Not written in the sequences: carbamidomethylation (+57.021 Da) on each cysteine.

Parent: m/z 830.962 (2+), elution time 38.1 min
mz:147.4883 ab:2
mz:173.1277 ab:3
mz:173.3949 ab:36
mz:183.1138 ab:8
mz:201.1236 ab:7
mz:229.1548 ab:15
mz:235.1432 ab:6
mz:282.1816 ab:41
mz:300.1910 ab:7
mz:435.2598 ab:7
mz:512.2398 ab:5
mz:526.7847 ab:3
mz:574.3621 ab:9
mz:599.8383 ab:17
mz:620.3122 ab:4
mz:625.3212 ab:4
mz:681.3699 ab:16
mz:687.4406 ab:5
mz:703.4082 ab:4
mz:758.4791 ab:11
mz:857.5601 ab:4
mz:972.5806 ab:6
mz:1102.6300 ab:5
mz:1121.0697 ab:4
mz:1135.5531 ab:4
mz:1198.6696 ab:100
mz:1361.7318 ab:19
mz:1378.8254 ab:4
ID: VTVYPEDVAIAAATLK [0.99]
Mods: none
Theoretical neutral mass: 1659.9083 Da
Intensity explained: 73%
Bond coverage: 7 of 15
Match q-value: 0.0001
From protein: Carbon monoxide dehydrogenase large chain (cutL3, A0A0D8FVU5)
Location: 241-256
Organism: Ferrimicrobium acidiphilum
Neutral mass: 1659.909 Da
Marked peaks:
- y12, 1198.6696
- b3-H2O, 282.1816
- y13, 1361.7318
- y12^2, 599.8383
- y13^2, 681.3699
- y8, 758.4791
- y6, 574.3621
- b2-H2O, 183.1138
- b2, 201.1236
- b3, 300.1910
- y10, 972.5806
- internal-PEDVA, 512.2398
- y7, 687.4406
- internal-PEDVAI, 625.3212
- a2, 173.1277

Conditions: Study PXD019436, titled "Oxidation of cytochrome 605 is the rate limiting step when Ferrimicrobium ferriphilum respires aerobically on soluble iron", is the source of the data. The material is from Ferrimicrobium acidiphilum DSM 19497. Digestion was done with trypsin. Which instrument and fragmentation? Orbitrap Fusion and HCD.